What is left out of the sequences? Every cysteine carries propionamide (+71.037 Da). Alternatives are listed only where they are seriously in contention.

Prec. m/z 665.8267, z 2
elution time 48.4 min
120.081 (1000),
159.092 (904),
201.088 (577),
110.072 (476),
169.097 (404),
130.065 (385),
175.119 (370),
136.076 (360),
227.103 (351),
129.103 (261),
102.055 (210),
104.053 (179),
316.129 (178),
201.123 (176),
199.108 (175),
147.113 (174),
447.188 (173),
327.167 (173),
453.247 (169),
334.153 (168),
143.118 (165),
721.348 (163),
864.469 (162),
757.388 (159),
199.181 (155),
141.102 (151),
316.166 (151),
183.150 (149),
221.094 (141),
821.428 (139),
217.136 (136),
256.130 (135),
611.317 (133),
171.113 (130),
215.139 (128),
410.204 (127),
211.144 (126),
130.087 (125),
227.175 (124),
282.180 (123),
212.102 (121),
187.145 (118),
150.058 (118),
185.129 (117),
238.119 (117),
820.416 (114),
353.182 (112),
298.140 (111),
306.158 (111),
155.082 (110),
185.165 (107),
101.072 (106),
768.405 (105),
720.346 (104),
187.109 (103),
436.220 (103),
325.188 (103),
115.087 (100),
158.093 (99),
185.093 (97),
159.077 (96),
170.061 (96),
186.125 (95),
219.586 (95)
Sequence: ASPALGNPAFWEA
Conf.: 45%
Other contenders: other, 55%
Annotated peaks:
159.077	b2
256.130	b3
327.167	b4
611.317	b7
201.088	y2-H2O
238.119	b3-H2O
282.180	PAL internal
316.166	PAF internal
453.247	PALGN internal
102.055	immonium E
120.081	immonium F
159.092	immonium W

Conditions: Protein digestion was performed with trypsin. Instrument used: Q Exactive.